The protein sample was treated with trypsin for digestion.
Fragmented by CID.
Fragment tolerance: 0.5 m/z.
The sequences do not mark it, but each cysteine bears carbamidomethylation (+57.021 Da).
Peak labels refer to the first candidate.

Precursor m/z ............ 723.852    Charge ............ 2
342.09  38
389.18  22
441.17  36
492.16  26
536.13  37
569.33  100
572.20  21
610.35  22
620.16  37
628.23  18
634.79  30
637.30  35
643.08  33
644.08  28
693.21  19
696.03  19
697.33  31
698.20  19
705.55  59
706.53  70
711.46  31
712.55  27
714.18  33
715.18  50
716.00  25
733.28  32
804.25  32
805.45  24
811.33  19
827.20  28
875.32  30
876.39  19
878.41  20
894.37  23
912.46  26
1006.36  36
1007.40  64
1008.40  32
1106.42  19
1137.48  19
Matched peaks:
342.09	b3
620.16	y5
441.17	b4
1006.36	y9
643.08	b6
714.18	b7
733.28	y6
804.25	y7
875.32	y8
827.20	b8
492.16	y4
572.20	b5
876.39	y8 isotope
Top candidate: DPEVMAALQDVMK
P(correct): 99%
Modifications: none
Elemental formula: C61H103N15O21S2
Monoisotopic mass: 1445.6894 Da
Intensity explained: 31%
Bond coverage: 7 of 12
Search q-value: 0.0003
Order not shown by the fragments: D1-E3, D10-K13